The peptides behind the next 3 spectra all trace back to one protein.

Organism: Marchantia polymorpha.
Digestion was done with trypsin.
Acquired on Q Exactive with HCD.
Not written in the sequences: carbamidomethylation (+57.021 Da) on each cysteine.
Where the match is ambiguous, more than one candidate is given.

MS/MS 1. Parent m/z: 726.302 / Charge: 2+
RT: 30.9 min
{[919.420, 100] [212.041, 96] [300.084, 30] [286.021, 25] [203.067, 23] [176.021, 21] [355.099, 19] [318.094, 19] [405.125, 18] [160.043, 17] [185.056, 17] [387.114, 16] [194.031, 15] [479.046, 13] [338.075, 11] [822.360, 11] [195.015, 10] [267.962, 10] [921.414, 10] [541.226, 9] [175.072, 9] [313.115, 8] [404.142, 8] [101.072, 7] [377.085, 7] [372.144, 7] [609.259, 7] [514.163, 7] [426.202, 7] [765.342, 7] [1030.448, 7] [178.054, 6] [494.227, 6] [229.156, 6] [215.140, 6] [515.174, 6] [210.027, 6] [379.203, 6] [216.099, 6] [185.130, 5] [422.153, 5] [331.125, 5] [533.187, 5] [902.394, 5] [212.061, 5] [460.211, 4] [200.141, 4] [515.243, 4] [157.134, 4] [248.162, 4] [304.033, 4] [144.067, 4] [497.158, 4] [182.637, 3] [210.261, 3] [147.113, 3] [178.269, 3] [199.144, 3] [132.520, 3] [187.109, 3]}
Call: DSDSQPGGVDDMTK [near certain]
Annotation: {"919.420": "y9", "300.084": "b3-H2O", "203.067": "b2", "318.094": "b3", "405.125": "b4", "185.056": "b2-H2O", "387.114": "b4-H2O", "822.360": "y8", "541.226": "int. PGGVDD", "175.072": "a2", "313.115": "int. DSQ-H2O", "101.072": "imm Q", "609.259": "y5", "426.202": "int. PGGVD", "765.342": "y7", "1030.448": "y10-NH3", "494.227": "y4", "515.174": "b5-H2O", "379.203": "y3", "216.099": "int. SQ", "331.125": "int. DSQ", "533.187": "b5", "902.394": "y9-NH3", "460.211": "y9 2+", "515.243": "y10-H2O 2+", "248.162": "y2", "147.113": "y1"}

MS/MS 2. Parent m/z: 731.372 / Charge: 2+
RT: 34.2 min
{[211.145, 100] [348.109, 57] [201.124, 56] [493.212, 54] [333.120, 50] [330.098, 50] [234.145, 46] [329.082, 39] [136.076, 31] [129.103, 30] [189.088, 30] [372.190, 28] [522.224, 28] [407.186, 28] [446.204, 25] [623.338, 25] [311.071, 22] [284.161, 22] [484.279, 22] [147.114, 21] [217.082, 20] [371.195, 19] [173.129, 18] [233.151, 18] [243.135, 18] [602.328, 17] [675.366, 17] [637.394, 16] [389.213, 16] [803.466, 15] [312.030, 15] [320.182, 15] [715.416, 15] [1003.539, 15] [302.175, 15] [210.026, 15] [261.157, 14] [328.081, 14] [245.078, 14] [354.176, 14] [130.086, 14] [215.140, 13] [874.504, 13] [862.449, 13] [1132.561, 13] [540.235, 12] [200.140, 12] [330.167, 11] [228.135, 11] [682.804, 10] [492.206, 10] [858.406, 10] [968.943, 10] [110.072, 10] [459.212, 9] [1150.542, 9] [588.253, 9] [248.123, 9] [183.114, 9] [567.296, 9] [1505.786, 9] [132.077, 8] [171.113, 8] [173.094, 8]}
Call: TDLEEAKAQEISK [near certain]
Annotation: {"234.145": "y2", "129.103": "y1-H2O", "189.088": "a2", "623.338": "y11 2+", "147.114": "y1", "217.082": "b2", "371.195": "int. QEI", "675.366": "y6", "803.466": "y7", "1003.539": "y9", "302.175": "a3", "130.086": "y1-NH3", "874.504": "y8", "330.167": "b3", "459.212": "b4", "588.253": "b5"}
Probable co-eluting peptide: EVDEQM(ox)INVQNK [z=2] - y2 261.157, y3 389.213, y5 602.328, y6 715.416, y7 862.449

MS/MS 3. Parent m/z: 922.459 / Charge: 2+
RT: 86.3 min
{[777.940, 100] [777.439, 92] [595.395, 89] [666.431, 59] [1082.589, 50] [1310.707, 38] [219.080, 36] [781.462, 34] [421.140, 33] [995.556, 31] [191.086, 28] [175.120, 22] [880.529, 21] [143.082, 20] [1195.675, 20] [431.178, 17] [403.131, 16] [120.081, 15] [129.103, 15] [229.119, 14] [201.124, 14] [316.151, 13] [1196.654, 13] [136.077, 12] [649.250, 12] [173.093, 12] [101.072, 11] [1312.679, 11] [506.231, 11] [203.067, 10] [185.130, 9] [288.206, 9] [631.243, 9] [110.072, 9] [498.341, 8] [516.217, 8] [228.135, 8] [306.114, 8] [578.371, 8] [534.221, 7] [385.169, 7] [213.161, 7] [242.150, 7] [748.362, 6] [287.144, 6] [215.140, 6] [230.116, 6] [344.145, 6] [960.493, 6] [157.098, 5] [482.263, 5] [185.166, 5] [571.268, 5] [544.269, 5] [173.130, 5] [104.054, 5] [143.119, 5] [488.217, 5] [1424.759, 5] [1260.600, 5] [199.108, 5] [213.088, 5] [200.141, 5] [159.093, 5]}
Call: SMSDIDLSDVDAPPLLR [near certain]
Annotation: {"595.395": "y5", "666.431": "y6", "1082.589": "y10", "1310.707": "y12", "219.080": "b2", "781.462": "y7", "421.140": "b4", "995.556": "y9", "191.086": "a2", "175.120": "y1", "880.529": "y8", "1195.675": "y11", "431.178": "int. SDID", "403.131": "b4-H2O", "229.119": "int. DI", "201.124": "int. LS", "316.151": "int. SDI", "649.250": "b6", "506.231": "a5", "203.067": "int. SD", "288.206": "y2", "631.243": "b6-H2O", "498.341": "y4", "516.217": "b5-H2O", "306.114": "b3", "578.371": "y5-NH3", "534.221": "b5", "344.145": "int. DID", "173.130": "int. LS-CO", "104.054": "imm M"}

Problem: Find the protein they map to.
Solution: Uncharacterized protein (AXG93_4225s1010, A0A176WRP2).